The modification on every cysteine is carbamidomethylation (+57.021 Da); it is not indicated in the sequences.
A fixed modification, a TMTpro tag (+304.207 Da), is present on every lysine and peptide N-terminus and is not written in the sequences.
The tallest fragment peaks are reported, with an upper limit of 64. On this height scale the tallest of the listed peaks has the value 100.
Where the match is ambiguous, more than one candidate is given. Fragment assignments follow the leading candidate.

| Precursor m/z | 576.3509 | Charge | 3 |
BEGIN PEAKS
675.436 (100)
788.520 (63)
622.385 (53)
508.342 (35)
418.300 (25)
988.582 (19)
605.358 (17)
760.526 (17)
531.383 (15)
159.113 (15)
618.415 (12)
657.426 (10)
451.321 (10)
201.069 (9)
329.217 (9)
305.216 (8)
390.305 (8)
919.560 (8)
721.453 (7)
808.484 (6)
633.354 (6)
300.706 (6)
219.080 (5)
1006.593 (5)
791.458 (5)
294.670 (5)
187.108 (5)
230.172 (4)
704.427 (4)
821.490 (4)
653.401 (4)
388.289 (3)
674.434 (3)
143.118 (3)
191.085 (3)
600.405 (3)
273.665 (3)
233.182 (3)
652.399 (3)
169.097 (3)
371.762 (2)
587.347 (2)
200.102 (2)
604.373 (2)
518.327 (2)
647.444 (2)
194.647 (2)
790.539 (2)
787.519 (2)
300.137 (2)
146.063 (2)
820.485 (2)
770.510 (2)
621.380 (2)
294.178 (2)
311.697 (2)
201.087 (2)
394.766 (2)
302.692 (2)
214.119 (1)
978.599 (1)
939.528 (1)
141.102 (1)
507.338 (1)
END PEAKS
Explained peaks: {"451.321": "y1", "508.342": "y2", "622.385": "y3", "311.697": "y3^2", "721.453": "y4", "808.484": "y5", "939.528": "y6", "418.300": "b1", "531.383": "b2", "618.415": "b3", "675.436": "b4", "788.520": "b5", "919.560": "b6", "1006.593": "b7", "604.373": "y3-18", "605.358": "y3-17", "704.427": "y4-17", "791.458": "y5-17", "600.405": "b3-18", "657.426": "b4-18", "770.510": "b5-18", "988.582": "b7-18", "390.305": "a1", "647.444": "a4", "760.526": "a5", "978.599": "a7", "159.113": "internal SV-28", "169.097": "internal SV-18", "187.108": "internal SV", "191.085": "internal MS-28", "201.069": "internal MS-18", "214.119": "internal VN", "219.080": "internal MS", "305.216": "intact tag"}
Rank 1: ILSGIMSVNGK
Estimated confidence: firm
Formula: C64[13C]14H137N15[15N]4O21S; Monoisotopic mass: 1726.0308 Da; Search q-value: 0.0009; Measured neutral mass: 1726.031 Da; Order taken from the database: none

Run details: Sample origin: Homo sapiens. Sample details: material: cells. Digestion protease: trypsin. Fragmented by HCD.